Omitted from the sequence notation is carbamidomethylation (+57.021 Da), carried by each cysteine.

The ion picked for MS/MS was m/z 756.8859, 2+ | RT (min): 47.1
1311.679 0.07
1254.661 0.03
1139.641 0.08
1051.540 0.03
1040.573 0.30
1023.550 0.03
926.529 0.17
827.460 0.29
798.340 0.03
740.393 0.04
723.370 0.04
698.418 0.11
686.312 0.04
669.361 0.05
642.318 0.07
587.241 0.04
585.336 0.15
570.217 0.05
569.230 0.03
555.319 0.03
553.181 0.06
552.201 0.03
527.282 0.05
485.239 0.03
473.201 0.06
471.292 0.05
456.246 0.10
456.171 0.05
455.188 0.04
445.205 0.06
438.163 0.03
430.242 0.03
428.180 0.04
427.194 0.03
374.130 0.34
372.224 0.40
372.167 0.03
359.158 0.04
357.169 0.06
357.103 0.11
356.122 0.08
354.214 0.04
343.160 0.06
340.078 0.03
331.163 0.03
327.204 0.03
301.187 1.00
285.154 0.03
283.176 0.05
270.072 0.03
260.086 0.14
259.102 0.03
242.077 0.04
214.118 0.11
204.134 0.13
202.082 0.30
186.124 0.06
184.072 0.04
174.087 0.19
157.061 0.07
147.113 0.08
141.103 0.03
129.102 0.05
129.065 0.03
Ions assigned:
mz,ion
147.113,y_1
204.134,y_2
301.187,y_3
372.224,y_4
471.292,y_5
585.336,y_6
698.418,y_7
827.460,y_8
926.529,y_9
1040.573,y_10
1139.641,y_11
1254.661,y_12
1311.679,y_13
202.082,b_2
259.102,b_3
374.130,b_4
473.201,b_5
587.241,b_6
686.312,b_7
129.102,y_1-H2O
186.124,y_2-H2O
283.176,y_3-H2O
354.214,y_4-H2O
1023.550,y_10-NH3
184.072,b_2-H2O
242.077,b_3-NH3
356.122,b_4-H2O
357.103,b_4-NH3
455.188,b_5-H2O
456.171,b_5-NH3
569.230,b_6-H2O
570.217,b_6-NH3
174.087,a_2
445.205,a_5
214.118,int(VN)
260.086,int(SGD)
285.154,int(NVA)
327.204,int(INV)
343.160,int(NVE)
359.158,int(SGDV)
456.246,int(NVEI)
Suggested sequence: NSGDVNVEINVAPGK
Probability correct: 99%
Modifications: none; Molecular formula: C63H105N19O24; Calculated monoisotopic mass: 1511.7580 Da; Matched intensity: 85%; Backbone bonds with an ion: 13 of 14; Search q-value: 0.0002; Species: Homo sapiens; Observed mass: 1511.757 Da; Termini: one end was not made by the enzyme

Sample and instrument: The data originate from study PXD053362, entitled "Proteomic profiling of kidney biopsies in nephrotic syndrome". Biological source: Homo sapiens. Enzymatic digestion was performed using trypsin. Instrument and fragmentation method: Orbitrap Exploris 480, HCD.